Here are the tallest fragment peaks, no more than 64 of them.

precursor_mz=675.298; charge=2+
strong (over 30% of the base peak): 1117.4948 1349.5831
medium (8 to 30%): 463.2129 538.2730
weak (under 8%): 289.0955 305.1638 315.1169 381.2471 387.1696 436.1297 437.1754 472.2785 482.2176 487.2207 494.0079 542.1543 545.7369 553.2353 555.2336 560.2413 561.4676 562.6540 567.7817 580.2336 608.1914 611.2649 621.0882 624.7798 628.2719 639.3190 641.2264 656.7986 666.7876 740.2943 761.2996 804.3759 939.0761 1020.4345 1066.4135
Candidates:
1) TMPGC[Carbamidomethyl]QHPHER (prob. 99%)
Mods: carbamidomethylation on C5
Theoretical neutral mass: 1348.5765 Da
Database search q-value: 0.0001
Protein match: Flagellum-specific ATP synthase (fliI, B8H363)
Location: 362-372
Organism: Caulobacter vibrioides
Neutral mass: 1348.581 Da
Order not fixed by the main ion series: C5-H7, P8-R11
Explained peaks: 1117.4948 [y9]; 1349.5831 [parent]; 538.2730 [y4]; 482.2176 [y7(2+)]; 666.7876 [parent-NH3(2+)]; 289.0955 [internal C[Carbamidomethyl]Q]; 387.1696 [b4]; 624.7798 [y10(2+)]; 1020.4345 [y8]; 580.2336 [internal PGC[Carbamidomethyl]QH]

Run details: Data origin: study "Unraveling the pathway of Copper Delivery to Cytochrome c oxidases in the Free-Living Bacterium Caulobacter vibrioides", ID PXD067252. Derived from Caulobacter vibrioides NA1000. Sample details: strain: NA1000; material: whole cells. The protease used was trypsin. Spectra were acquired on timsTOF Pro.